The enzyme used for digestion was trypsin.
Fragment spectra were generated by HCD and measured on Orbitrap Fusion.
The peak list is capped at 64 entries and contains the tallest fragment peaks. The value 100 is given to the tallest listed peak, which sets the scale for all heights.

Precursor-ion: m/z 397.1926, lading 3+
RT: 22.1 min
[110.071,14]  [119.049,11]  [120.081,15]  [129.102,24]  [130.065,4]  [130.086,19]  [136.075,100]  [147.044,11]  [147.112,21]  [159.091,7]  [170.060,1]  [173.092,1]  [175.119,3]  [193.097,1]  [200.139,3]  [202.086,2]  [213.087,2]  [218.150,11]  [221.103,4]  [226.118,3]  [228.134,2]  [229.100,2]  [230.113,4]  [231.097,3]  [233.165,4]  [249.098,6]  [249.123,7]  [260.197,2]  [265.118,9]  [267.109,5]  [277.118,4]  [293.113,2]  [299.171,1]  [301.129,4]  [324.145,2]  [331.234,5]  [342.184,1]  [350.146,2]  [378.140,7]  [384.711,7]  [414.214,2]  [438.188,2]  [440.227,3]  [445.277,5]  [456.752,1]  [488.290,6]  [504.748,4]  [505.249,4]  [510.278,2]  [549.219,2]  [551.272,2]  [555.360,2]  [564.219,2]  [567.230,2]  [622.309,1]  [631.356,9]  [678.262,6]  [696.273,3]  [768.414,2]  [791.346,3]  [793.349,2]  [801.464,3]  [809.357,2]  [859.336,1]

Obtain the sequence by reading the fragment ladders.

The precursor ion (m/z 397.1926, charge 3+) has a neutral mass of 1188.556 Da.

y series, read from the C-terminus, starting from water plus a proton (19.018):
y1 147.112: +128.094 = K
y2 218.150: +71.038 = A
y3 331.234: +113.084 = L/I
y4 445.277: +114.043 = N
y5 631.356: +186.079 = W
y6 768.414: +137.058 = H
MH+ minus the last y ion: 421.15 = residues left unassigned

b series read N-terminus first; origin at a proton (1.007):
b2 293.113: +292.106 = a gap, perhaps E + Y
b ion 859.336: +566.223 = residues left unassigned
Step from the final b ion to the whole peptide (MH+ - H2O): 312.22 = maybe R + R

Given the precursor mass, the b ion at 293.113 and the y ion at 768.414 break bonds that are 129.04 apart: E

Putting the steps together: [292.106]EHWNLAK. This is not a full sequence. L stands for leucine or isoleucine, which have the same mass.

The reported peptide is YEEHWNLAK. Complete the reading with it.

292.106 = YE (calculated 292.106)
Peptide mass: 1188.556 Da (calculated).

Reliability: 99%
Labelled peaks:
| m/z | ion |
|---|---|
| 110.071 | imm(H) |
| 129.102 | y1-H2O+ |
| 130.086 | y1-NH3+ |
| 136.075 | imm(Y) |
| 147.112 | y1+ |
| 159.091 | imm(W) |
| 200.139 | y2-H2O+ |
| 218.150 | y2+ |
| 228.134 | NL internal |
| 249.098 | EH-H2O internal |
| 265.118 | a2+ |
| 267.109 | EH internal |
| 293.113 | b2+ |
| 299.171 | NLA internal |
| 301.129 | WN internal |
| 324.145 | HW internal |
| 331.234 | y3+ |
| 384.711 | y6++ |
| 414.214 | WNL internal |
| 438.188 | HWN internal |
| 440.227 | y7-H2O++ |
| 445.277 | y4+ |
| 504.748 | y8-H2O++ |
| 505.249 | y8-H2O++ 13C |
| 551.272 | HWNL internal |
| 567.230 | EHWN internal |
| 631.356 | y5+ |
| 768.414 | y6+ |
| 859.336 | b6+ |